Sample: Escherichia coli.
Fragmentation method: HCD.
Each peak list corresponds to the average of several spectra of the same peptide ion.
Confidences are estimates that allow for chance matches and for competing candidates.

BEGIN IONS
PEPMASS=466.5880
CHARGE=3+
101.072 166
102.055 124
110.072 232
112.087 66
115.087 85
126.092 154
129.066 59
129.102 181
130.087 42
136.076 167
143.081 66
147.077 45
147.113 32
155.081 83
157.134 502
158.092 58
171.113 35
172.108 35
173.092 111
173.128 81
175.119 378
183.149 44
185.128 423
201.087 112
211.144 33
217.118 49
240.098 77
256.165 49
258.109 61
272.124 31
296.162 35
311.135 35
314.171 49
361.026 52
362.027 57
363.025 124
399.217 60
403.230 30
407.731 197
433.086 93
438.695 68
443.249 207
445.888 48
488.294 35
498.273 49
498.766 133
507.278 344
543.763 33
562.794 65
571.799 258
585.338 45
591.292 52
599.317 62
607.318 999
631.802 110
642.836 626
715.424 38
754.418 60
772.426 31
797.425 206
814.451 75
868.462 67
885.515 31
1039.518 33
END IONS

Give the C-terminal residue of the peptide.
The residue is arginine (R).

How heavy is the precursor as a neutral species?
M = (m/z − 1.00728) × 3 = 1396.742 Da.

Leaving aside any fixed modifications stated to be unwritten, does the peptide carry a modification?
No reportable modification.

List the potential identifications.
#1 LAAEQAPTGRVER | confident

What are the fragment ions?
y(11)++ = 607.32, y(12)++ = 642.84, a(2) = 157.13, b(2) = 185.13, y(1) = 175.12, y(9)++ = 507.28, y(10)++ = 571.80, y(8)++ = 443.25, y(7)-NH3 = 797.43, y(7)++ = 407.73, Q immonium = 101.07, y(9)-NH3++ = 498.77, E immonium = 102.06, int. AE = 201.09, int. AE-CO = 173.09, int. AA-CO = 115.09, int. EQ-H2O = 240.10, y(7) = 814.45, y(8)-NH3 = 868.46, R-NH3 immonium = 112.09, int. AA = 143.08, y(10)-H2O++ = 562.79, int. EQ = 258.11, y(7)-NH3++ = 399.22, y(1)-NH3 = 158.09, b(3) = 256.17, int. AAE = 272.12, y(3) = 403.23

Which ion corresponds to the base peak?
The identity of the m/z 607.318 peak is y(11)++: the last 11 residues (AEQAPTGRVER), charge 2+.

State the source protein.
Chemotaxis protein CheA (cheA, P07363), residues 240 to 252.